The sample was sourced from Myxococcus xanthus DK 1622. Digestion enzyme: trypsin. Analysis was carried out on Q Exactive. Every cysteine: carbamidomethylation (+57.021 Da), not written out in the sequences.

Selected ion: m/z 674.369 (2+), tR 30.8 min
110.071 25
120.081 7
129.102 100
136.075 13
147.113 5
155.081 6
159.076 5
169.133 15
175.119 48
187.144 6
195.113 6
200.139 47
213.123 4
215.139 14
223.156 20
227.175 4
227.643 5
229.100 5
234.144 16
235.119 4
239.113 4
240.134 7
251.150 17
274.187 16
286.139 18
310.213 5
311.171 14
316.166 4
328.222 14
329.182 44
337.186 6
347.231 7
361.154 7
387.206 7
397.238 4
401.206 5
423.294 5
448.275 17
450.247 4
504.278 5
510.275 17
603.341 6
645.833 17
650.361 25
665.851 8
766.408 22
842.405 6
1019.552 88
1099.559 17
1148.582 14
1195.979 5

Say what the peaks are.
{"Imm-Y": 136.075, "internal PG": 155.081, "y1": 175.119, "b2": 200.139, "y2": 274.187, "b3-H2O": 311.171, "b3": 329.182, "y4": 504.278, "y9++": 510.275, "y5": 603.341, "p-NH3++": 665.851, "y6": 766.408, "y9": 1019.552, "y10": 1148.582}

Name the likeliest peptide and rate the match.
AKEPGVYVTEVR (prob. 99%)

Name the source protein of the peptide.
NHL repeat domain protein (MXAN_2873, Q1D8D9), residues 436 to 447.

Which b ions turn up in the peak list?
b2 and b3.